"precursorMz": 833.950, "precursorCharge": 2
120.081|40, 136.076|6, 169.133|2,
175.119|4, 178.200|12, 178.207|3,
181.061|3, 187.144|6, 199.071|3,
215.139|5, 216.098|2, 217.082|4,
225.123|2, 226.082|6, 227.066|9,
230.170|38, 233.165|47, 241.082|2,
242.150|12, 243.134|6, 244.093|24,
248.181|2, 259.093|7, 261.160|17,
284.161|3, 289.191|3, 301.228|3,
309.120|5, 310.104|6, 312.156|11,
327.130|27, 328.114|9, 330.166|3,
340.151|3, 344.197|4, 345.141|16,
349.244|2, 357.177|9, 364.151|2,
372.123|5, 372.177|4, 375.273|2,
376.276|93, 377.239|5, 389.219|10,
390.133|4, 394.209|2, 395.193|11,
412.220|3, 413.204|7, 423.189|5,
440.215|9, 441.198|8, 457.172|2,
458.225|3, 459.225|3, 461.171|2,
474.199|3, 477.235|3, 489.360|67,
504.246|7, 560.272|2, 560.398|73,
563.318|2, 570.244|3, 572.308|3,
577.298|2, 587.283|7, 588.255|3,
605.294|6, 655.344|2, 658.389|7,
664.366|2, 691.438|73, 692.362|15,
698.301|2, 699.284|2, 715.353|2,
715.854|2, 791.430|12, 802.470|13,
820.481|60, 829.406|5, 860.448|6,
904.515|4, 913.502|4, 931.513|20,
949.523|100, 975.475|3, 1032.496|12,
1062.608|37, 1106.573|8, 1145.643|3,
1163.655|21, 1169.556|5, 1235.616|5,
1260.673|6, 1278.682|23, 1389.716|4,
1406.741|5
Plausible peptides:
* FLQDTIEEMALK(+229.16)	99%
PTMs: a TMT 6/10/11-plex tag on K12
Theoretical neutral mass: 1665.8850 Da
Explained intensity: 78%
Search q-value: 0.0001
Taxon: Mus musculus
Precursor neutral mass: 1665.885 Da
Order not fixed by the main ion series: F1-L2
Fragment assignments: {"376.276": "y1 +K(+229.16)", "489.360": "y2 +L", "560.398": "y3 +A", "691.438": "y4 +M", "820.481": "y5 +E", "949.523": "y6 +E", "1062.608": "y7 +I", "1163.655": "y8 +T", "1278.682": "y9 +D", "1406.741": "y10 +Q", "261.160": "b2 +FL", "389.219": "b3 +Q", "504.246": "b4 +D", "605.294": "b5 +T", "802.470": "y5-H2O", "931.513": "y6-H2O", "1145.643": "y8-H2O", "1260.673": "y9-H2O", "1389.716": "y10-NH3", "587.283": "b5-H2O", "829.406": "b7-H2O", "233.165": "a2", "577.298": "a5", "187.144": "internal TI-CO", "199.071": "internal DT-H2O", "215.139": "internal TI", "216.098": "internal QD-CO", "217.082": "internal DT", "225.123": "internal IE-H2O", "241.082": "internal EE-H2O", "242.150": "internal LQ", "243.134": "internal IE", "244.093": "internal QD", "259.093": "internal EE", "312.156": "internal DTI-H2O", "327.130": "internal QDT-H2O", "330.166": "internal DTI", "345.141": "internal QDT", "357.177": "internal LQD", "372.123": "internal EEM-H2O", "372.177": "internal IEE", "390.133": "internal EEM", "458.225": "internal LQDT", "461.171": "internal EEMA", "120.081": "immonium F", "230.170": "tag ion"}

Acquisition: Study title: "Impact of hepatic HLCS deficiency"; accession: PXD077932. Organism of origin: Mus musculus. Recorded for this sample: run type: fraction series; material: liver; genotype: Hlcs floxed; time: 24 h fasted; tmt mix: eGFP-injected control and iCre-injected Hlcs liver knockout; fraction: 1. Proteins were digested with trypsin. The peptide ions were fragmented by HCD; the mass spectrometer was Orbitrap Fusion Lumos.